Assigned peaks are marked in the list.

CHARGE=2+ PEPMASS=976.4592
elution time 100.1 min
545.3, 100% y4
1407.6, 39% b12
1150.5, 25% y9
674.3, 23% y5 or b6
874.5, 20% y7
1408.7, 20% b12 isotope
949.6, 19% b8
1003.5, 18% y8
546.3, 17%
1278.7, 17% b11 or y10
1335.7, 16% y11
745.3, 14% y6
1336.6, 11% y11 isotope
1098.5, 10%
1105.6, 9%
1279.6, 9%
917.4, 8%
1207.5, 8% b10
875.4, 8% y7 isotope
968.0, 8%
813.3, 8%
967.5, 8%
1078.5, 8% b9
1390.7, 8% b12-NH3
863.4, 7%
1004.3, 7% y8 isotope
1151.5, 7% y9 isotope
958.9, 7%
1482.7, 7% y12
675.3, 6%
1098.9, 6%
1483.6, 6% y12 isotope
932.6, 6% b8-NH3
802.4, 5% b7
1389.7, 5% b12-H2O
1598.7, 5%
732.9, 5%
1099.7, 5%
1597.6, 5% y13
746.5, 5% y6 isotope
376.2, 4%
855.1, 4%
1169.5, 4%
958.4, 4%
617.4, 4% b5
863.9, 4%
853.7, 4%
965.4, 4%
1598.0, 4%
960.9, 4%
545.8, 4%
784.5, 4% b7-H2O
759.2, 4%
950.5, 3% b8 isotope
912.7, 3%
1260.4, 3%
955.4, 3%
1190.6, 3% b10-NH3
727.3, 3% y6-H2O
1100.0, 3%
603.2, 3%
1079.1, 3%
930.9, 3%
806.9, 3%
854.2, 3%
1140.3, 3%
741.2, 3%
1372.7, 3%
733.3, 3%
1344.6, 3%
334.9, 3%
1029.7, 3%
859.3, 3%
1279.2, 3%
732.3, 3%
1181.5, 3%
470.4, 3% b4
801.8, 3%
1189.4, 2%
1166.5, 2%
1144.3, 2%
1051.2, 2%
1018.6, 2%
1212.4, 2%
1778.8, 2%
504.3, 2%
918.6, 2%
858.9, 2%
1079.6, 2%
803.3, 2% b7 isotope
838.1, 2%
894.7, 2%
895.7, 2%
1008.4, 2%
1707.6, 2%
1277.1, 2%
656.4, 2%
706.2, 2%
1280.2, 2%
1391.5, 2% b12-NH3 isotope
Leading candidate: LLQDFGQFEEAEPLC[+57.0215]R (confidence 0.99)
Formula: C86H130N22O28S; Calculated mass: 1950.9146 Da; Mass error: -5.5 ppm; Intensity explained: 62%; Backbone bonds with an ion: 8 of 15; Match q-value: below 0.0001; Protein match: Kinesin light chain (AB1Y20_016335, A0AB34IDV8); Protein's organism: Prymnesium parvum; Order taken from the database: L1-Q3, G6-Q7, A11-E12, P13-R16

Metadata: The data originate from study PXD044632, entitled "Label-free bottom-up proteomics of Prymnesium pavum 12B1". Species: Prymnesium parvum. The enzyme used for digestion was trypsin. The measurements used Orbitrap Fusion as the mass spectrometer and CID for fragmentation. Fragment tolerance: 0.5 m/z.